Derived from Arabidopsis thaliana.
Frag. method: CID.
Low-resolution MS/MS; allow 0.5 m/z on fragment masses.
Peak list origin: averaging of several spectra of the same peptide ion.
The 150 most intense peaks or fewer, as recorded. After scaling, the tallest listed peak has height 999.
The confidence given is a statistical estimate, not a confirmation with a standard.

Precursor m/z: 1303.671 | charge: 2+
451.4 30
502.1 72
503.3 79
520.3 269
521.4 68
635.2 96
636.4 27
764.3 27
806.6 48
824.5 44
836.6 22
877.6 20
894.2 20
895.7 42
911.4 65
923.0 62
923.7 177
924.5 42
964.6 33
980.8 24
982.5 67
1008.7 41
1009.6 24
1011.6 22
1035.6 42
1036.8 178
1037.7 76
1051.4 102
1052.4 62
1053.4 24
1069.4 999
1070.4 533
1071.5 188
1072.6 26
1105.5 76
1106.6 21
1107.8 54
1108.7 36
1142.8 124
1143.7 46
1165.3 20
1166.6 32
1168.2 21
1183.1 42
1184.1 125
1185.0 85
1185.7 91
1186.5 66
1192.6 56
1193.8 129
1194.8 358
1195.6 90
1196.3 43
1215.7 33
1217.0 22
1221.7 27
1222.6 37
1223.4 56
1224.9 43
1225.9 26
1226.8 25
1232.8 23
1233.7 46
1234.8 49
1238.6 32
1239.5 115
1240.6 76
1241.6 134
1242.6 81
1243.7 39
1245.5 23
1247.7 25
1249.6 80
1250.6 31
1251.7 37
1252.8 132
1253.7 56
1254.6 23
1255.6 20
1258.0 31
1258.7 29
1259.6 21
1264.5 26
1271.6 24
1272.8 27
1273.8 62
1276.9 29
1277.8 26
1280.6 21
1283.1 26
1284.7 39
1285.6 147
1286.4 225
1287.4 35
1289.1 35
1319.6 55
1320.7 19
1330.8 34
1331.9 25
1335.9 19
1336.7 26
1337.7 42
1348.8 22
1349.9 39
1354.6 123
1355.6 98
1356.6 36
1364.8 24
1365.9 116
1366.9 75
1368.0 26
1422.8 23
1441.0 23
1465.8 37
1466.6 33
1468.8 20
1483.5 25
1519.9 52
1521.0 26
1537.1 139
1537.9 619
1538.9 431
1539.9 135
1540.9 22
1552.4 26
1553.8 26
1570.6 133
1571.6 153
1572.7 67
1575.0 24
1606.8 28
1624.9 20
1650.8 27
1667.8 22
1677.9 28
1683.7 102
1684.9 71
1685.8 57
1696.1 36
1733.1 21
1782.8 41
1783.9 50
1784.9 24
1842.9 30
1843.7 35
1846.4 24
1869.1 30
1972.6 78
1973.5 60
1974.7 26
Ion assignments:
503.3  y4-NH3
520.3  y4
521.4  y4 iso1
635.2  y5
636.4  y5 iso1
764.3  y6
806.6  b2-H2O
824.5  b2
895.7  a3
911.4  y7
923.7  b3
924.5  b3 iso1
982.5  y8
1008.7  a4
1036.8  b4
1037.7  b4 iso1
1051.4  y9-H2O
1069.4  y9
1070.4  y9 iso1
1166.6  y10-H2O
1224.9  a6
1234.8  b6-H2O
1241.6  y11
1242.6  y11 iso1
1252.8  b6
1253.7  b6 iso1
1336.7  y12-H2O
1348.8  b7-NH3
1354.6  y12
1355.6  y12 iso1
1365.9  b7
1366.9  b7 iso1
1519.9  b9-H2O
1521.0  b9-H2O iso1
1537.9  b9
1538.9  b9 iso1
1570.6  y14
1571.6  y14 iso1
1624.9  b10
1677.9  b11-H2O
1683.7  y15
1684.9  y15 iso1
1696.1  b11
1782.8  y16
1783.9  y16 iso1
Sequence: [iTRAQ8plex]-SK[iTRAQ8plex]VISELGDSAFEDQC[Carbamidomethyl]GR
Match probability: 99%
Share of listed intensity explained: 53% | Bond coverage: 11 of 17 | Protein match: Beta carbonic anhydrase 1, chloroplastic (BCA1, P27140) | Organism: Arabidopsis thaliana | Order not shown by the fragments: S1-K2, S5-E6, G8-D9, Q15-R18